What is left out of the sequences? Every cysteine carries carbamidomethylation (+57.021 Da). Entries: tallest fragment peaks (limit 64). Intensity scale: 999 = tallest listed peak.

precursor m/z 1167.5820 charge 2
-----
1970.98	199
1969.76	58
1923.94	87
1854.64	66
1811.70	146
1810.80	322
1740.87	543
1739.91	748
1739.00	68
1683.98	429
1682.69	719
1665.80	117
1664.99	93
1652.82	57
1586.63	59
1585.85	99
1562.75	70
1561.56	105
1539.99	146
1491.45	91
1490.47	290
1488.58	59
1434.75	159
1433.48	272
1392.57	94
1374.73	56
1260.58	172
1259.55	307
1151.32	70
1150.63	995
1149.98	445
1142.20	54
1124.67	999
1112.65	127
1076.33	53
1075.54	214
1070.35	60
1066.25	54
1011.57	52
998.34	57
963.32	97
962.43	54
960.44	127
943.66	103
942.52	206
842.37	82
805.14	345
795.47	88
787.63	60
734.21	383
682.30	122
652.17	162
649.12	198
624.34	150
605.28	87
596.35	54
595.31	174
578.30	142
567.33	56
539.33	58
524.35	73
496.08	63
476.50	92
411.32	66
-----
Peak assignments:
y6: 682.30
y7 +L: 795.47
y10 +GLF: 1112.65
y11 +F: 1259.55
y13 +ND: 1488.58
y14 +P: 1585.85
y15 +P: 1682.69
y15(2+): 842.37
y17 +AG: 1810.80
y18 +L: 1923.94
y18(2+): 962.43
y19(2+) +A: 998.34
b4: 411.32
b5 +L: 524.35
b7 +AG: 652.17
b10 +PPN: 960.44
b11 +D: 1075.54
b14 +FGL: 1392.57
b15 +F: 1539.99
b16 +L: 1652.82
b19 +SDD: 1969.76
y15-NH3: 1665.80
a6: 567.33
a7: 624.34
y5-NH3 or b6-NH3: 578.30
y5 or b6: 595.31
y8 or b10-H2O: 942.52
y16 or b17: 1739.91
y11 M+1: 1260.58
y17 M+1: 1811.70
Sequence: IPEALAGPPNDFGLFLSDDDPK(+6.02) - near certain
Theoretical neutral mass: 2333.1523 Da; Precursor mass error: -1.2 ppm; Matched intensity: 42%; Cleavages seen: 13 of 21; Precursor neutral mass: 2333.149 Da; Residues the ladder does not order: I1-E3, A6-G7, G13-L14, S17-D19, D20-K22

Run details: The sample originates from Mus musculus. Conditions of this sample: strain: TtT/GF; material: cultured cells; silac mix: vehicle (light) and TGFβ (heavy); fraction: fraction 1. For digestion, trypsin was used. Mass spectrometer: LTQ Orbitrap. Low-resolution MS/MS; allow 0.5 m/z on fragment masses.